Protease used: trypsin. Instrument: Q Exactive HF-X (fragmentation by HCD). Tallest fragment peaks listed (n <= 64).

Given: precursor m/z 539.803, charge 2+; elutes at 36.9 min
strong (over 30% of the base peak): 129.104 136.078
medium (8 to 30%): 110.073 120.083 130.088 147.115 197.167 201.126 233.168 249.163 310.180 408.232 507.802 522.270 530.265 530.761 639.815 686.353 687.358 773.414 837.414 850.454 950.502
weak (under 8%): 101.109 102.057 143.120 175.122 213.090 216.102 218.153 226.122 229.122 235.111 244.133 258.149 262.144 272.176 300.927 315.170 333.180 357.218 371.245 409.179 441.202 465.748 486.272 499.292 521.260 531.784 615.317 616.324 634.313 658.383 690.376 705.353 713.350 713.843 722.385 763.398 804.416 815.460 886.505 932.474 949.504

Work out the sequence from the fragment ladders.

The precursor has m/z 539.803 and charge 2+, which gives a neutral mass of 1077.591 Da.

Series: y; read from: C-terminus; start: water plus a proton (19.018):
y1 147.115: +128.097 = K
y2 262.144: +115.029 = D
y3 409.179: +147.035 = M(+15.99)
y4 522.270: +113.091 = L/I
y6 722.385: +200.115 = a mass that would fit L/I + S, or T + V
y7 837.414: +115.029 = D
y8 950.502: +113.088 = L/I
MH+ exceeds the last y ion by 128.10, corresponding to K

So far the sequence reads KLD(200.115 Da)LM(+15.99)DK, with masses in place of the unread parts. Each L may be isoleucine.

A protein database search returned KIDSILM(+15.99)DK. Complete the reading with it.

SI accounts for the 200.115 gap (calc. 200.116).
Total: 1077.574 Da calculated, 1077.591 Da from the precursor.

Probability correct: 99%
Annotation: 101.109 = a1+, 129.104 = y1-H2O+, 130.088 = y1-NH3+, 147.115 = y1+, 244.133 = y2-H2O+, 262.144 = y2+, 357.218 = b3+, 409.179 = y3+, 507.802 = precursor-CH4SO++, 522.270 = y4+, 658.383 = y6-CH4SO+, 705.353 = y6-NH3+, 722.385 = y6+, 773.414 = y7-CH4SO+, 837.414 = y7+, 886.505 = y8-CH4SO+, 950.502 = y8+